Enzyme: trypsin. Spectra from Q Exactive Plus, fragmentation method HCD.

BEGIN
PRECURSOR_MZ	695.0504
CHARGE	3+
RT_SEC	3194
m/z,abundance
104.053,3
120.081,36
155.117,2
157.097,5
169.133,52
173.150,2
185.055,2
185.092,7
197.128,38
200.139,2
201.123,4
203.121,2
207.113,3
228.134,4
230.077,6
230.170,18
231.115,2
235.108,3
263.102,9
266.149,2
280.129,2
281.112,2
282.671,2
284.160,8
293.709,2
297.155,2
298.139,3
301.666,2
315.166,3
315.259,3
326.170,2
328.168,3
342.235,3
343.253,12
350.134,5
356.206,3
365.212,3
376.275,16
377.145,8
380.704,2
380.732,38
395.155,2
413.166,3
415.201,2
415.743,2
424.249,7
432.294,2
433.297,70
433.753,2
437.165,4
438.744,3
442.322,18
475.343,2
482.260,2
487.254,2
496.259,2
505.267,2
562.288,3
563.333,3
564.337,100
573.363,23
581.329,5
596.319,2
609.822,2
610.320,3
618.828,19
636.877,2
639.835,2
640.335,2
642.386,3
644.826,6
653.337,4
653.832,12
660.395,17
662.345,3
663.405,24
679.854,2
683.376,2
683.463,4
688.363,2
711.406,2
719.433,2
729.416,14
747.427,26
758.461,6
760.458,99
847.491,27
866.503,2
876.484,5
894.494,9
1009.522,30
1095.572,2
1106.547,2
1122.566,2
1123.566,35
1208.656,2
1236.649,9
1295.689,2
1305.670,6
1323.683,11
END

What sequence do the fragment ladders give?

Neutral mass 2082.129 Da (precursor m/z 695.0504, 3+).

y series | from C-terminus | start H2O + H+ (19.018):
y1 376.275: +357.257 = K(+229.16)
y2 433.297: +57.022 = G
y3 564.337: +131.040 = M
y4 663.405: +99.068 = V
y5 760.458: +97.053 = P
y6 847.491: +87.033 = S
Difference between MH+ and the last y ion: 1235.65 = a gap of unknown composition

Reading the b ions from the N-terminus, with a proton (1.007) as the start:
b1 343.253: +342.246 = L/I with the terminal +229.16
b2 442.322: +99.069 = V
b3 573.363: +131.041 = M
b4 660.395: +87.032 = S
b5 747.427: +87.032 = S
b6 894.494: +147.067 = F
b7 1009.522: +115.028 = D
b8 1123.566: +114.044 = N
b9 1236.649: +113.083 = L/I
b10 1323.683: +87.034 = S

The spectrum is assigned to (tmt)-IVMSSFDNLSPVMGK(tmt), calculated mass 2082.126 Da. The masses do not tell L from I, so that choice is not read from the ladders.

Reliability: 0.99
Fragment annotation: {"564.337": "y3", "760.458": "y5", "433.297": "y2", "169.133": "internal PV-CO", "380.732": "y5++", "197.128": "internal PV", "120.081": "immonium F", "1123.566": "b8", "1009.522": "b7", "847.491": "y6", "747.427": "b5", "663.405": "y4", "573.363": "b3", "442.322": "b2", "230.170": "cleaved tag", "660.395": "b4", "376.275": "y1", "729.416": "b5-H2O", "343.253": "b1", "1323.683": "b10", "1236.649": "b9", "894.494": "b6", "263.102": "internal FD", "377.145": "internal FDN", "284.160": "internal SPV", "185.092": "internal SP", "424.249": "y6++", "1305.670": "b10-H2O", "230.077": "internal DN", "876.484": "b6-H2O", "157.097": "internal SP-CO", "350.134": "internal SFD", "228.134": "internal NL", "201.123": "internal LS", "437.165": "internal SSFD", "642.386": "b4-H2O", "315.259": "a1", "315.166": "internal NLS", "207.113": "internal SF-CO", "235.108": "internal SF", "328.168": "internal PVM", "104.053": "immonium M", "200.139": "internal NL-CO", "866.503": "a6", "282.671": "y3++", "1095.572": "a8", "1106.547": "b8-NH3", "1208.656": "a9", "203.121": "internal VM-CO", "415.201": "internal SPVM", "1295.689": "a10", "297.155": "internal NLS-H2O", "231.115": "internal VM", "719.433": "a5", "266.149": "internal SPV-H2O"}